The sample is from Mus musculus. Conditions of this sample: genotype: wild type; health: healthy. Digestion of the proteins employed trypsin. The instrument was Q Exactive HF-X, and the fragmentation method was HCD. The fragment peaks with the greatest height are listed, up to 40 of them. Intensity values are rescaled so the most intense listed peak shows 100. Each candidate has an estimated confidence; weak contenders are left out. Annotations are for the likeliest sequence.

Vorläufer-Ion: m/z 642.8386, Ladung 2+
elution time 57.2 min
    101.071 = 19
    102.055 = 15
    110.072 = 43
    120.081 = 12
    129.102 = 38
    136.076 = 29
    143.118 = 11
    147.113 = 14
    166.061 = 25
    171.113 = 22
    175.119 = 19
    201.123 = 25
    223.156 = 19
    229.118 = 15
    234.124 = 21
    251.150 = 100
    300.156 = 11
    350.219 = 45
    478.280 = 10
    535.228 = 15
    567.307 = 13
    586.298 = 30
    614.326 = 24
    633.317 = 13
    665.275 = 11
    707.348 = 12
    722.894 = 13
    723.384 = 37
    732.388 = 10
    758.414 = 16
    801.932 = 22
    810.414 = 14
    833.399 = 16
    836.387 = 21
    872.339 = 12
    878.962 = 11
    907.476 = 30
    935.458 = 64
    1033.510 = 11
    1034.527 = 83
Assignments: 175.119 is y(1) +R, 478.280 is y(4) +FVG, 707.348 is y(6) +ND, 836.387 is y(7) +E, 935.458 is y(8) +V, 1034.527 is y(9) +V, 586.298 is y(10)²⁺ +H, 251.150 is b(2) +LH, 350.219 is b(3) +V, 223.156 is a(2), 201.123 is int VE-CO, 229.118 is int VE, 102.055 is imm. E, 110.072 is imm. H, 120.081 is imm. F
Ranking:
* LHVVENDFVGR (confident, 99%)
Modified residues: none
Chemical formula: C57H89N17O17
Calculated monoisotopic mass: 1283.6622 Da
Bond coverage: 7 of 10
From protein: Plakophilin-2 (Pkp2, Q9CQ73)
Organism: Mus musculus
Neutral mass: 1283.663 Da